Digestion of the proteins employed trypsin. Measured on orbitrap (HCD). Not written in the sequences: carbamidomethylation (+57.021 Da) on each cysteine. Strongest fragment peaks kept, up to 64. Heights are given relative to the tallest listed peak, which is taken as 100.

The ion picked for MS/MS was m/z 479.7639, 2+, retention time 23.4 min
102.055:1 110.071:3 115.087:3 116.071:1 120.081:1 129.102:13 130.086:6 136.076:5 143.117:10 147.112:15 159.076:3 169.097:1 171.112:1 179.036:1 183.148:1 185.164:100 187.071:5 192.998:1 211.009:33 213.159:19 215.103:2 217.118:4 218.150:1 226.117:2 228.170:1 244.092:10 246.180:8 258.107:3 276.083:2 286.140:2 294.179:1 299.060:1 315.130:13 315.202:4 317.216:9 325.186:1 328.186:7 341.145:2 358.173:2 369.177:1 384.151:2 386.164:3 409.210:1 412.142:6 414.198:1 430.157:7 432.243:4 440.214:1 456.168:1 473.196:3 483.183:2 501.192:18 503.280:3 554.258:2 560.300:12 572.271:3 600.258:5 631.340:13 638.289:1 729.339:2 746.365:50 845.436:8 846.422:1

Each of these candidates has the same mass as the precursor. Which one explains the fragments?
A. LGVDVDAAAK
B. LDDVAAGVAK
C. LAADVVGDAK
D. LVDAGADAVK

Best fit: D
Matched fragment ions of the b and y series: 4 for A, 4 for B, 3 for C and 11 for D.

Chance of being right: 99%
What each peak is: 129.102 [y1-18], 130.086 [y1-17], 143.117 [int AV-28], 147.112 [y1], 159.076 [int DA-28], 171.112 [int AV], 185.164 [a2], 187.071 [int DA], 213.159 [b2], 215.103 [int VD], 228.170 [y2-18], 244.092 [int DAG], 246.180 [y2], 258.107 [int ADA], 286.140 [int VDA], 315.130 [int DAGA], 317.216 [y3], 328.186 [b3], 432.243 [y4], 503.280 [y5], 560.300 [y6], 631.340 [y7], 729.339 [y8-17], 746.365 [y8], 845.436 [y9]